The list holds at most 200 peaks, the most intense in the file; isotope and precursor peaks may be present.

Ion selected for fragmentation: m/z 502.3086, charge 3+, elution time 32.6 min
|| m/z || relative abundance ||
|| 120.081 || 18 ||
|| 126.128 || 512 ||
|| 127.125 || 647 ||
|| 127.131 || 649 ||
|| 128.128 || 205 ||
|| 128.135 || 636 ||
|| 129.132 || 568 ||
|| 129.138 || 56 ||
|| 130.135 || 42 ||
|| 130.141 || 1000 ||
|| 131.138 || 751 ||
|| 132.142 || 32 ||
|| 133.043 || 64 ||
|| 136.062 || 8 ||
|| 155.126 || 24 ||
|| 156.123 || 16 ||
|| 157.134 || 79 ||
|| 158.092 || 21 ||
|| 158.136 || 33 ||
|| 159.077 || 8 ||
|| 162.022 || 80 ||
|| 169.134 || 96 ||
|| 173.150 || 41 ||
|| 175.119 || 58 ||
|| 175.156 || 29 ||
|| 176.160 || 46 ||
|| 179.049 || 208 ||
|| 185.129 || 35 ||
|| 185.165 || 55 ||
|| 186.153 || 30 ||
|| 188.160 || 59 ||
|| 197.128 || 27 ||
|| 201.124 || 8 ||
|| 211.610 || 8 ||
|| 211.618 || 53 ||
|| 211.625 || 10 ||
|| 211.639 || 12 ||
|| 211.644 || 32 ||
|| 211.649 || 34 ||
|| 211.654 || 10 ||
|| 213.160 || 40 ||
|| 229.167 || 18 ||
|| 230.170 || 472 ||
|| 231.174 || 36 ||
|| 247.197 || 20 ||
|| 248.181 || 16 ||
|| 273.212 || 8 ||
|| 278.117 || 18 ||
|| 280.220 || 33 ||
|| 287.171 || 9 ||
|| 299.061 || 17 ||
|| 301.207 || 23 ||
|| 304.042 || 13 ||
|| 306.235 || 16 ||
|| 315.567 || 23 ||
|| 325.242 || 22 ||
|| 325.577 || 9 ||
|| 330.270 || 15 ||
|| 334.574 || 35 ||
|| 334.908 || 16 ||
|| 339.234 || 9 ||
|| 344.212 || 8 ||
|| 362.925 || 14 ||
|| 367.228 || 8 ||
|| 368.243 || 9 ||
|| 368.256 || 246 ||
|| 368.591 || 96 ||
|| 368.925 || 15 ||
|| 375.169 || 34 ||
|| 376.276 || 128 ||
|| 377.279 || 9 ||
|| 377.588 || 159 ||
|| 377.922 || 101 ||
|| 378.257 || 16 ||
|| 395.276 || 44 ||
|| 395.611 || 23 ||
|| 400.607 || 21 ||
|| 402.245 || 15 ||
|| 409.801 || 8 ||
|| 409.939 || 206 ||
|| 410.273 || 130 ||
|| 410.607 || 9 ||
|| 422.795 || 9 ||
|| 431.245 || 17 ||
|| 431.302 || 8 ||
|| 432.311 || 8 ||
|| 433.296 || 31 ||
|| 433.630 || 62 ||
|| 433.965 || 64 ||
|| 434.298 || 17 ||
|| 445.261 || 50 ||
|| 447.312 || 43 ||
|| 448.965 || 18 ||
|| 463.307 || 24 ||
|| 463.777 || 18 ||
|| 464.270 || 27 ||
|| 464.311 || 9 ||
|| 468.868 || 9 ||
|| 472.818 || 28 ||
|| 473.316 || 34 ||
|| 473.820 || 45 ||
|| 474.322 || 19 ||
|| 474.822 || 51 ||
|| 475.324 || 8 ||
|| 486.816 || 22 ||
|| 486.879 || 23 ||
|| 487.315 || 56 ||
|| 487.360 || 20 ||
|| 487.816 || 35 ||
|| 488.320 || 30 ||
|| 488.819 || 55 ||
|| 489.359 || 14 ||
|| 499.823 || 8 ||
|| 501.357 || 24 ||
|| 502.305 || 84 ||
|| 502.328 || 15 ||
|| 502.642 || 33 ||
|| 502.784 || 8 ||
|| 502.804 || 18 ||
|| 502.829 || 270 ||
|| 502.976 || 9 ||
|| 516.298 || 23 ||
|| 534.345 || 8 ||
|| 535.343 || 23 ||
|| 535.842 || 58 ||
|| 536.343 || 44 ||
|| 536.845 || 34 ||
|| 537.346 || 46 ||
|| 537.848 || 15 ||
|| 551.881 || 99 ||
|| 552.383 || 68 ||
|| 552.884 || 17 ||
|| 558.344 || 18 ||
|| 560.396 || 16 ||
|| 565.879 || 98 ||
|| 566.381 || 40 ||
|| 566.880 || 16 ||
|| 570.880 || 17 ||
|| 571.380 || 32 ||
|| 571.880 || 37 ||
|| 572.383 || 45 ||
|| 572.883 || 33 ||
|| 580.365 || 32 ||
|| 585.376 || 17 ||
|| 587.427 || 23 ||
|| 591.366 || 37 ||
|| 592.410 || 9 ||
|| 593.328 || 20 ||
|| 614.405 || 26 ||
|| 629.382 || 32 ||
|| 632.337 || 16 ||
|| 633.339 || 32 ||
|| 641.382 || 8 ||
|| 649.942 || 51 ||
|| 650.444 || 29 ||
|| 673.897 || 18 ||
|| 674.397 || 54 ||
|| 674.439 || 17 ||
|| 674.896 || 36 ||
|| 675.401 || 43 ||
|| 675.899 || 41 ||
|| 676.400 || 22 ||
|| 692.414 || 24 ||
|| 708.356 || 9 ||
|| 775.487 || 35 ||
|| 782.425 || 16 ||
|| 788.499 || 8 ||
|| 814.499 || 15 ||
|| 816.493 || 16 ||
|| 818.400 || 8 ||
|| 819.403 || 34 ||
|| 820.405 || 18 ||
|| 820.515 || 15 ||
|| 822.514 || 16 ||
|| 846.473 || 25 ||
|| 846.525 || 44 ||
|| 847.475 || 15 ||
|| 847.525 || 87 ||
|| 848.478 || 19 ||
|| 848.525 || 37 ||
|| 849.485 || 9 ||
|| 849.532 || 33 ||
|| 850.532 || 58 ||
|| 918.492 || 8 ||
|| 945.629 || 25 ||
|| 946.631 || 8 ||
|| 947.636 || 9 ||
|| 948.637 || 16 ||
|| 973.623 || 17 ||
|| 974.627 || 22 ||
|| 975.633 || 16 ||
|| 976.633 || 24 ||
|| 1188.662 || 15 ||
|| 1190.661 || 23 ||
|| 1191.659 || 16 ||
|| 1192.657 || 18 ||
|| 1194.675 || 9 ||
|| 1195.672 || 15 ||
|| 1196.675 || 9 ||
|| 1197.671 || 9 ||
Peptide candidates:
  (+229.16)-K(+229.16)K(+229.16)GEPVC(+57.02) | 90%
Modifications: a TMT 6/10/11-plex tag on the N-terminus, a TMT 6/10/11-plex tag on K1, a TMT 6/10/11-plex tag on K2 and carbamidomethylation on C7
Calculated monoisotopic mass: 1503.9052 Da
Bonds covered: 4 of 6
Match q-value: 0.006
Observed mass: 1503.904 Da
Order not shown by the fragments: K2-E4
Ions assigned: 179.05 is y1+ | 278.12 is y2+ | 375.17 is y3+ | 918.49 is y6+ | 587.43 is b1+ | 565.88 is b4++ | 614.41 is b5++ | 133.04 is imm(C(cam)) | 230.17 is intact tag | 126.13 is tag reporter | 127.13 is tag reporter | 127.13 is tag reporter | 128.13 is tag reporter | 128.14 is tag reporter | 129.13 is tag reporter | 129.14 is tag reporter | 130.14 is tag reporter | 130.14 is tag reporter | 131.14 is tag reporter | 132.14 is tag reporter 13C | 231.17 is intact tag 13C | 566.38 is b4++ 13C | 566.88 is b4++ 13C2

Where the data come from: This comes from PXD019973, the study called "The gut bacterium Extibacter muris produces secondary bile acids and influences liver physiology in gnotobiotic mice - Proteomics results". The sample analysed here came from Mus musculus. Sample conditions: material: liver. Protease for the digest: trypsin. Spectra were acquired on Q Exactive HF.